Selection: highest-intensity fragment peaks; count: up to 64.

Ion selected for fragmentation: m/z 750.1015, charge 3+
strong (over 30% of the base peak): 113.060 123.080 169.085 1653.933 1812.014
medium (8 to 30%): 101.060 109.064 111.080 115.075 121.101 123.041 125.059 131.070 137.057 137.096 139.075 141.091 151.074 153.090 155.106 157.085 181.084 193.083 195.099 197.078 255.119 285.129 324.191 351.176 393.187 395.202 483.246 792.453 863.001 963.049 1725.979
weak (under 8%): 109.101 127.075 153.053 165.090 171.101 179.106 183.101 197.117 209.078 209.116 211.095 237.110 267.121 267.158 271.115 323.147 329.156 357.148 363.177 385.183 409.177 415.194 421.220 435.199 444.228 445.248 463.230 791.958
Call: [Gln->pyro-Glu]-QVLLSAAEAAEVILRVDNIIK (probable, 90%)
Modifications: cyclisation to pyroglutamate on the N-terminus
Chemical formula: C101H174N26O31
Matched intensity: 21%
Cleavages seen: 5 of 20
Neutral mass: 2247.283 Da
Stretches of unproven order: Q1-L3, E8-K21
Labelled peaks: b3 (324.191), y14 2+ (791.958), y16 2+ (863.001), y18 2+ (963.049), y15 (1653.933), y17 (1812.014)

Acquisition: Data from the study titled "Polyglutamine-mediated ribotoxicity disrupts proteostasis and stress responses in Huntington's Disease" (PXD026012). The study covers Homo sapiens and Mus musculus. The sample: method: HCD, Orbitrap MS/MS peak list (MaxQuant). The protein sample was treated with trypsin for digestion. Processing: isotope clusters collapsed and converted to charge 1; other peaks left as measured.